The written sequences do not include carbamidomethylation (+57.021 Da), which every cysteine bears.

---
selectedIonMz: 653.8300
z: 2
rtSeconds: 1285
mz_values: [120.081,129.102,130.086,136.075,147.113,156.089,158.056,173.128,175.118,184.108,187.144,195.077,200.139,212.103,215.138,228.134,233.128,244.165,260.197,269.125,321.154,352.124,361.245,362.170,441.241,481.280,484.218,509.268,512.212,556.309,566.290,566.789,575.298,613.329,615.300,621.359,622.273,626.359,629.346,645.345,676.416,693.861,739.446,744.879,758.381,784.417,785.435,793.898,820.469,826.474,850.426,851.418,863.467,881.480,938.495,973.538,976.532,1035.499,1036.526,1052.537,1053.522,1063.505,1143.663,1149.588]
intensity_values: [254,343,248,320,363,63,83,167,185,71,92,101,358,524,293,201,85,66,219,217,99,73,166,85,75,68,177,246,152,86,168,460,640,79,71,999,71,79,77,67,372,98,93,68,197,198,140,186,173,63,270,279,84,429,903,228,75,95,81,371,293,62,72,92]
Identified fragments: 147.113 (y1 +K) | 260.197 (y2 +L) | 361.245 (y3 +T) | 621.359 (y5 +PY) | 784.417 (y6 +Y) | 881.480 (y7 +P) | 441.241 (y7++) | 938.495 (y8 +G) | 1052.537 (y9 +N) | 1149.588 (y10 +P) | 575.298 (y10++) | 158.056 (b1 +[+43.0058]-N) | 129.102 (y1-H2O) | 130.086 (y1-NH3) | 863.467 (y7-H2O) | 1035.499 (y9-NH3) | 566.290 (y10-H2O++) | 566.789 (y10-NH3++) | 352.124 (b3-NH3) | 184.108 (internal PN-CO) | 187.144 (internal TL-CO) | 212.103 (internal PN) | 215.138 (internal TL) | 269.125 (internal PNG) | 362.170 (internal PYT) | 136.075 (immonium Y)
Sequences that fit: {"[+43.0058]-NPNGPYPYTLK": 0.90}
Chemical formula: C60H87N15O18
Calculated mass: 1305.6354 Da
Share of listed intensity explained: 58%
Organism: Homo sapiens
Neutral mass: 1305.645 Da

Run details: Sample organism: Homo sapiens. HEK293 protein digest; peptides focused on 7 cm IPG strips (pH 3-10 linear or other gradients), strips cut into pieces, peptides eluted and analysed by LC-MS/MS on a Q Exactive. Recorded for this sample: run type: fraction series; strain: HEK293; material: cells; fraction: 18. Cleaved with trypsin. MS/MS fragmentation: HCD.